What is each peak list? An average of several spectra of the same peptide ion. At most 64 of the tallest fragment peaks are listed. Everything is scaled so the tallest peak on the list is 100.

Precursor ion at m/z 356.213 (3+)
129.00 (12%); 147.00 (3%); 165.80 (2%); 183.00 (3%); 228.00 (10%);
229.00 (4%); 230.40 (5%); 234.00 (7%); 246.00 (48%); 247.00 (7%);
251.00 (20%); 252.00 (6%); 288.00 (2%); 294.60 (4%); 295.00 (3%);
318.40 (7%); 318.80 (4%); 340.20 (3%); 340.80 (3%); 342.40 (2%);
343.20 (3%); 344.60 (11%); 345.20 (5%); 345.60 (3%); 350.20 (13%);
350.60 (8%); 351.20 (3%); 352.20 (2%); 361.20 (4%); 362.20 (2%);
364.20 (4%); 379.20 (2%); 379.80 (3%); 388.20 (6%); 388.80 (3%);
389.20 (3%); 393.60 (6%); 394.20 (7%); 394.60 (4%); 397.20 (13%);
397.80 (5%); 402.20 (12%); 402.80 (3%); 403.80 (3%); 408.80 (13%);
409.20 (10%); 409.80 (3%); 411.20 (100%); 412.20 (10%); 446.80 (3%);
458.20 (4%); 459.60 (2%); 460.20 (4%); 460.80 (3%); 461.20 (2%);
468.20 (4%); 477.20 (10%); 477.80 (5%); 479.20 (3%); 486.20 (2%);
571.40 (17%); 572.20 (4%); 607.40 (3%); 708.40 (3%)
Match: LHLDKVDVK
Estimated confidence: very high
Mods: none
Monoisotopic mass: 1065.6182 Da
Matched intensity: 54%
Residues the ladder does not order: V8-K9
Explained peaks:
129.00 (12%) = y1-H2O; 147.00 (3%) = unassigned; 165.80 (2%) = unassigned; 183.00 (3%) = unassigned; 228.00 (10%) = unassigned;
229.00 (4%) = unassigned; 230.40 (5%) = unassigned; 234.00 (7%) = unassigned; 246.00 (48%) = y2; 247.00 (7%) = unassigned;
251.00 (20%) = b2; 252.00 (6%) = unassigned; 288.00 (2%) = unassigned; 294.60 (4%) = unassigned; 295.00 (3%) = unassigned;
318.40 (7%) = unassigned; 318.80 (4%) = unassigned; 340.20 (3%) = unassigned; 340.80 (3%) = unassigned; 342.40 (2%) = unassigned;
343.20 (3%) = unassigned; 344.60 (11%) = unassigned; 345.20 (5%) = unassigned; 345.60 (3%) = unassigned; 350.20 (13%) = parent-H2O 3+;
350.60 (8%) = unassigned; 351.20 (3%) = unassigned; 352.20 (2%) = unassigned; 361.20 (4%) = y3; 362.20 (2%) = unassigned;
364.20 (4%) = b3; 379.20 (2%) = unassigned; 379.80 (3%) = unassigned; 388.20 (6%) = unassigned; 388.80 (3%) = unassigned;
389.20 (3%) = unassigned; 393.60 (6%) = unassigned; 394.20 (7%) = unassigned; 394.60 (4%) = unassigned; 397.20 (13%) = unassigned;
397.80 (5%) = unassigned; 402.20 (12%) = b7-H2O 2+; 402.80 (3%) = unassigned; 403.80 (3%) = unassigned; 408.80 (13%) = y7 2+;
409.20 (10%) = unassigned; 409.80 (3%) = unassigned; 411.20 (100%) = b7 2+; 412.20 (10%) = unassigned; 446.80 (3%) = unassigned;
458.20 (4%) = unassigned; 459.60 (2%) = unassigned; 460.20 (4%) = y4; 460.80 (3%) = unassigned; 461.20 (2%) = unassigned;
468.20 (4%) = unassigned; 477.20 (10%) = y8 2+; 477.80 (5%) = unassigned; 479.20 (3%) = b4; 486.20 (2%) = unassigned;
571.40 (17%) = y5-NH3; 572.20 (4%) = unassigned; 607.40 (3%) = b5; 708.40 (3%) = unassigned

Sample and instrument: Material from Danio rerio was analysed. Note that fragmentation was by CID. The fragment scans are low resolution (about ±0.5 m/z).